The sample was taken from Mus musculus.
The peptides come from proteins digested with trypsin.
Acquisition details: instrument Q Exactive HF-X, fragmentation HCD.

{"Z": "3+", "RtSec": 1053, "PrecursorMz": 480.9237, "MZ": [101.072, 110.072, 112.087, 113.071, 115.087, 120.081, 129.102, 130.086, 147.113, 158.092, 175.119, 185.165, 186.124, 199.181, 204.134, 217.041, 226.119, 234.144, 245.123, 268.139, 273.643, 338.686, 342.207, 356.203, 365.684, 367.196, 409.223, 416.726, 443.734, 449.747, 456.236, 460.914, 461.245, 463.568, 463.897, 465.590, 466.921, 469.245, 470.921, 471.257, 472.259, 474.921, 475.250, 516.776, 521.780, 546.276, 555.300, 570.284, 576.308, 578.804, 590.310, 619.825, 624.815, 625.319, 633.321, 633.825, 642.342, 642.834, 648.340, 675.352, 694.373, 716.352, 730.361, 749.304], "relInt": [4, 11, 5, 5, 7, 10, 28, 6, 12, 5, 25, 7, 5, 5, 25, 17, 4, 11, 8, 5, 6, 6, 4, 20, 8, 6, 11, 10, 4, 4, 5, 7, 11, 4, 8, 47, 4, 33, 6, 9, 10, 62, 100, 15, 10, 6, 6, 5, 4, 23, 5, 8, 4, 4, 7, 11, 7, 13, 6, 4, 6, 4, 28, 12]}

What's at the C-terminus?
Arginine (R).

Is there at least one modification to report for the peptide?
No reportable modification.

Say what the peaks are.
101.072: a(1), 110.072: imm(H), 112.087: imm(R-NH3), 120.081: imm(F), 158.092: y(1)-NH3, 175.119: y(1), 245.123: y(2)-NH3, 268.139: b(2)-NH3, 273.643: y(4)(2+), 356.203: b(6)(2+), 365.684: y(6)(2+), 409.223: y(3), 443.734: y(7)(2+), 456.236: b(4), 474.921: precursor-H2O(3+), 475.250: precursor-NH3(3+), 516.776: b(9)(2+), 521.780: y(9)(2+), 546.276: y(4), 555.300: b(5), 570.284: y(10)-NH3(2+), 578.804: y(10)(2+), 590.310: b(10)(2+), 624.815: b(11)-H2O(2+), 625.319: b(11)-NH3(2+), 633.825: b(11)(2+), 648.340: y(11)-NH3(2+), 694.373: b(6)-NH3, 730.361: y(6)

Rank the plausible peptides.
QRNGVRPSHFSR
Estimated probability: 99%
Other candidates: nothing close

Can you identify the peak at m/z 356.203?
m/z 356.203 represents b(6)(2+), namely the first 6 residues (QRNGVR), charge 2+.